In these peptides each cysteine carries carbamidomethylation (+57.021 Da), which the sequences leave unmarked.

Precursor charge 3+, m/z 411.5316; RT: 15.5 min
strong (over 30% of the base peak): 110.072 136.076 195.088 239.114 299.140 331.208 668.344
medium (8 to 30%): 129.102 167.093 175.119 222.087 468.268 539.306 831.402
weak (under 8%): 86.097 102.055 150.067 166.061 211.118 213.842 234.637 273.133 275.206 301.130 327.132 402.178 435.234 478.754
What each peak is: 110.072 -> imm(H), 136.076 -> imm(Y), 331.208 -> y3+, 239.114 -> b2+, 668.344 -> y6+, 299.140 -> internal YY-CO, 195.088 -> internal HG, 468.268 -> y4+, 167.093 -> internal HG-CO, 539.306 -> y5+, 175.119 -> y1+, 234.637 -> y4++, 402.178 -> b3+, 102.055 -> imm(E), 327.132 -> internal YY, 211.118 -> a2+, 273.133 -> internal HY-CO, 301.130 -> internal HY
Candidate peptides:
  THYYEAHGVR [high]
Modified residues: none; Formula: C55H77N17O16; Calculated monoisotopic mass: 1231.5734 Da; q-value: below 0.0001; Stretches of unproven order: T1-H2, G8-V9

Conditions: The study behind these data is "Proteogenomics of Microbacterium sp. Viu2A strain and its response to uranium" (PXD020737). This one is from Microbacterium sp. The sample: strain: Viu2A. Cleavage enzyme: trypsin. Acquired on Q Exactive HF.